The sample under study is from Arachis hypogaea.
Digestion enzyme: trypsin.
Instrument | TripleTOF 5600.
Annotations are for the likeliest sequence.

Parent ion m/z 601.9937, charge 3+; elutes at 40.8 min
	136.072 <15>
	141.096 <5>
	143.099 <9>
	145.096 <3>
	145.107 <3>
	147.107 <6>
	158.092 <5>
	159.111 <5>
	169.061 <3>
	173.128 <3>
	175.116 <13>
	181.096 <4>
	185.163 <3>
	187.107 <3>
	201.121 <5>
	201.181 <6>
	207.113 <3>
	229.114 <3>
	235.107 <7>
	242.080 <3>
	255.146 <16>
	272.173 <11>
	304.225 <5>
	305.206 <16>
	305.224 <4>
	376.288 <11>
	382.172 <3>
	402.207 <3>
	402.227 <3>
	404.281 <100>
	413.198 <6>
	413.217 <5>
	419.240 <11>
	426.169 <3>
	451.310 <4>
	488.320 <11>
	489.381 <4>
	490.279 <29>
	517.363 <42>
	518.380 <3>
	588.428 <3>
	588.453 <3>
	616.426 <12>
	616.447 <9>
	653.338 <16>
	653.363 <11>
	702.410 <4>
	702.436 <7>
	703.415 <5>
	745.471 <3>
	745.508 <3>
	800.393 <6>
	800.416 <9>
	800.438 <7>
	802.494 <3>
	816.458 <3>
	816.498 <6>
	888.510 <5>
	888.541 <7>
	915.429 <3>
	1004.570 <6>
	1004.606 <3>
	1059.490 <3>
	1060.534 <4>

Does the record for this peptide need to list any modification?
Yes, it carries an iTRAQ 8-plex tag on the N-terminus.

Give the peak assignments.
158.09 [y1-NH3] | 175.12 [y1] | 207.11 [internal YA-CO] | 235.11 [internal YA] | 255.15 [y2-NH3] | 272.17 [y2] | 376.29 [a1] | 382.17 [internal FYA] | 402.21 [y3-NH3] | 404.28 [b1] | 419.24 [y3] | 490.28 [y4] | 517.36 [b2] | 588.43 [a3] | 616.43 [b3] | 653.34 [y5] | 745.47 [b4] | 800.42 [y6] | 802.49 [b5] | 915.43 [y7] | 1004.57 [b7] | 1059.49 [y9]

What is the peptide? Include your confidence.
[iTRAQ8plex]-VLVEGSDFYAFPR 99%

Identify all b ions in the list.
b1, b2, b3, b4, b5 and b7.

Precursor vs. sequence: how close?
From the calculated m/z, 601.9909, an error of +4.6 ppm follows.